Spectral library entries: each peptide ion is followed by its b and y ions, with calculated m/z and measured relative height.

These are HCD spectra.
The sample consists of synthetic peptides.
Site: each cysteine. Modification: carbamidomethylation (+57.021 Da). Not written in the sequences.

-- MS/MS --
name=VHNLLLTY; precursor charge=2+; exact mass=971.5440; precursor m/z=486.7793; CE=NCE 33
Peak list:
m/z = 182.081 | h = 100.00 | annotation = y1+
m/z = 237.135 | h = 31.01 | annotation = b2+
m/z = 283.129 | h = 62.99 | annotation = y2+
m/z = 351.178 | h = 34.01 | annotation = b3+
m/z = 396.242 | h = 4.00 | annotation = b7++
m/z = 464.262 | h = 62.01 | annotation = b4+
m/z = 577.346 | h = 72.02 | annotation = b5+
m/z = 690.430 | h = 35.01 | annotation = b6+
m/z = 791.477 | h = 5.00 | annotation = b7+

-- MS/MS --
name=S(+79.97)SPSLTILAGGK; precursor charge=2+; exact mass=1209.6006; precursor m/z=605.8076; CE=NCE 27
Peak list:
m/z = 147.113 | h = 2.00 | annotation = y1+
m/z = 204.134 | h = 2.00 | annotation = y2+
m/z = 261.156 | h = 5.00 | annotation = y3+
m/z = 332.193 | h = 6.00 | annotation = y4+
m/z = 445.277 | h = 6.00 | annotation = y5+
m/z = 478.792 | h = 100.00 | annotation = y10++
m/z = 522.308 | h = 3.00 | annotation = y11++
m/z = 558.361 | h = 7.00 | annotation = y6+
m/z = 659.409 | h = 24.00 | annotation = y7+
m/z = 772.493 | h = 11.00 | annotation = y8+
m/z = 859.525 | h = 40.99 | annotation = y9+
m/z = 956.578 | h = 18.99 | annotation = y10+
m/z = 1043.609 | h = 2.00 | annotation = y11+

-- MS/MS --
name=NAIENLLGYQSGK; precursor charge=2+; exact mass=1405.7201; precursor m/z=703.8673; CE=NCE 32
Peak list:
m/z = 147.113 | h = 4.00 | annotation = y1+
m/z = 186.087 | h = 79.98 | annotation = b2+
m/z = 204.134 | h = 9.00 | annotation = y2+
m/z = 291.166 | h = 32.01 | annotation = y3+
m/z = 299.171 | h = 68.02 | annotation = b3+
m/z = 419.225 | h = 23.00 | annotation = y4+
m/z = 428.214 | h = 10.00 | annotation = b4+
m/z = 542.257 | h = 7.00 | annotation = b5+
m/z = 582.288 | h = 18.99 | annotation = y5+
m/z = 611.327 | h = 2.00 | annotation = y11++
m/z = 639.310 | h = 100.00 | annotation = y6+
m/z = 655.341 | h = 14.00 | annotation = b6+
m/z = 752.394 | h = 75.98 | annotation = y7+
m/z = 768.425 | h = 2.00 | annotation = b7+
m/z = 865.478 | h = 23.00 | annotation = y8+
m/z = 979.521 | h = 40.99 | annotation = y9+
m/z = 1108.563 | h = 70.02 | annotation = y10+
m/z = 1221.647 | h = 21.00 | annotation = y11+